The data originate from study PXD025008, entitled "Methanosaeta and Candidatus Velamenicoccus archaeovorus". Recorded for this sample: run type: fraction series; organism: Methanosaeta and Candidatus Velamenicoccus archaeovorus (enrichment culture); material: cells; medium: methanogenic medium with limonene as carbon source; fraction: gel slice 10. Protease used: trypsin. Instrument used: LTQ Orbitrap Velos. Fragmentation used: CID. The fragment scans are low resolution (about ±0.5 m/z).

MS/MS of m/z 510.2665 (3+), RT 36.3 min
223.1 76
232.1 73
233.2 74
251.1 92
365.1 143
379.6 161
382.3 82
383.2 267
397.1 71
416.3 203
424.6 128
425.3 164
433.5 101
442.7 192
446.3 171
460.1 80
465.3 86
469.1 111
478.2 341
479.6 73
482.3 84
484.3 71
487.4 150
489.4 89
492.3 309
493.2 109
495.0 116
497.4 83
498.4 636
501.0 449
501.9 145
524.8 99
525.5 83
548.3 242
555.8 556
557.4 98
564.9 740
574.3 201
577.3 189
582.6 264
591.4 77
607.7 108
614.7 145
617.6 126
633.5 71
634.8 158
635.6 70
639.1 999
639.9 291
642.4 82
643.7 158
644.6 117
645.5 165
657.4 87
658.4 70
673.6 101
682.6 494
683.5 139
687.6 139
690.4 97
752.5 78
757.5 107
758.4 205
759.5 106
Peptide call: EISAPDSLAASATPAK (90%)
Chemical formula: C65H109N17O25
Precursor mass error: -0.2 ppm
Bonds covered: 6 of 15
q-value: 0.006
Matched peaks: y4 (416.3), b9++ (442.7), b10++ (478.2), y5 (487.4), b5 (498.4), b12++ or y6-NH3 (557.4), y12++ (564.9), y6 (574.3), y13-H2O++ (591.4), y7 (645.5)